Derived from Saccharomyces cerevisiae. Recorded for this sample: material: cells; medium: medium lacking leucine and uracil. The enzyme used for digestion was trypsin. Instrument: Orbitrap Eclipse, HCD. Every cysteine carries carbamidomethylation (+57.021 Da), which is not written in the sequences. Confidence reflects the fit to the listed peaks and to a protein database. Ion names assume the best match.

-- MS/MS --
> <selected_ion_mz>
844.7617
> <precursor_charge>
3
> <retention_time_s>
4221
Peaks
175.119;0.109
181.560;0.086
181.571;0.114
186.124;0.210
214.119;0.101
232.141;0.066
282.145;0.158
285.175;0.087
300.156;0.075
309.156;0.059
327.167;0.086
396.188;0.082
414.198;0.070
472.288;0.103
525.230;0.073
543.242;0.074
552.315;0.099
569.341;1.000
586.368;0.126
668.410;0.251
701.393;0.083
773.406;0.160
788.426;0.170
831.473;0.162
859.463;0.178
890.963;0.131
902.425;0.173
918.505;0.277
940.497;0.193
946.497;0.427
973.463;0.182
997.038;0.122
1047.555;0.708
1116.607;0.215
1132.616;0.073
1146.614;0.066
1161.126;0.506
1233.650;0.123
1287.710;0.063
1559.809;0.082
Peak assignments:
y(1) +R: 175.119
y(4) +PSL: 472.288
y(5) +P: 569.341
y(5)++: 285.175
y(6) +V: 668.410
y(7) +Y: 831.473
y(8) +S: 918.505
y(9) +E: 1047.555
y(10) +V: 1146.614
y(11) +S: 1233.650
y(14) +PTQ: 1559.809
b(2) +EK(ac): 300.156
b(4) +EN: 543.242
b(7) +PYV: 902.425
b(8) +A: 973.463
y(5)-NH3: 552.315
b(2)-H2O: 282.145
b(4)-H2O: 525.230
internal PTQ-H2O: 309.156
internal PTQ: 327.167
internal K(ac)EN-H2O: 396.188
internal K(ac)EN: 414.198
Matches:
1. EK(ac)ENPYVAPTQSVESYVPPSLR	90%
2. (ac)-EKENPYVAPTQSVESYVPPSLR	5%
The peaks do not settle the modification site.
Elemental formula: C113H174N28O38; Monoisotopic mass: 2531.2544 Da; Precursor mass error: +3.5 ppm; Explained intensity: 58%; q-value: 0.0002; Source protein: Suppressor of glycerol defect protein 1 (SGD1, Q06132); Order not shown by the fragments: E1-K2, E3-N4, P5-V7, P9-Q11, P19-L21